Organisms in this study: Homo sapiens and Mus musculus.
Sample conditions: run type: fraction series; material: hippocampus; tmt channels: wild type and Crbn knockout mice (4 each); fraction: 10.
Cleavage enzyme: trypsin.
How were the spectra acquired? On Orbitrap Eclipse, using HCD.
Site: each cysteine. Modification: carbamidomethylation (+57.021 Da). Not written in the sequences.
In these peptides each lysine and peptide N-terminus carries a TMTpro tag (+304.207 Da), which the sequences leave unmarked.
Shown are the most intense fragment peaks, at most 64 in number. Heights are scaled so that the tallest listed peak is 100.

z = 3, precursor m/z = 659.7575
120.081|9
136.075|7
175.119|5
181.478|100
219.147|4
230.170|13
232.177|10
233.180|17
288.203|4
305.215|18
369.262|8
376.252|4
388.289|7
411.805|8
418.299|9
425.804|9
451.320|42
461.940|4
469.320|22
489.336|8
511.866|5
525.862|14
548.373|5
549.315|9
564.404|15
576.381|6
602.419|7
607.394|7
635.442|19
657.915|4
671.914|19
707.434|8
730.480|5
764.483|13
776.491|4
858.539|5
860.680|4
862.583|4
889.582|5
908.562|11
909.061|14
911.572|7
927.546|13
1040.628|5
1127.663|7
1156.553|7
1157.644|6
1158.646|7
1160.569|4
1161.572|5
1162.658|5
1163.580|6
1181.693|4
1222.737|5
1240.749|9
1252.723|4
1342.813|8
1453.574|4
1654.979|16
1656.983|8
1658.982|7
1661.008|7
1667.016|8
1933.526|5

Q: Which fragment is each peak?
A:
immonium Y 136.075
whole tag 305.215
b1++ 369.262
b2++ 425.804
y1 451.320
b3++ 469.320
b4++ 525.862
y2 564.404
b5++ 607.394
y3 635.442
b6++ 671.914
b7++ 707.434
y4 764.483
y5 927.546
y6 1040.628
y7 1127.663
y8-H2O 1222.737
y8 1240.749
b6 1342.813

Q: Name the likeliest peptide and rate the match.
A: KLSIYEALK
How sure: near certain, 99%
Alternatives: none close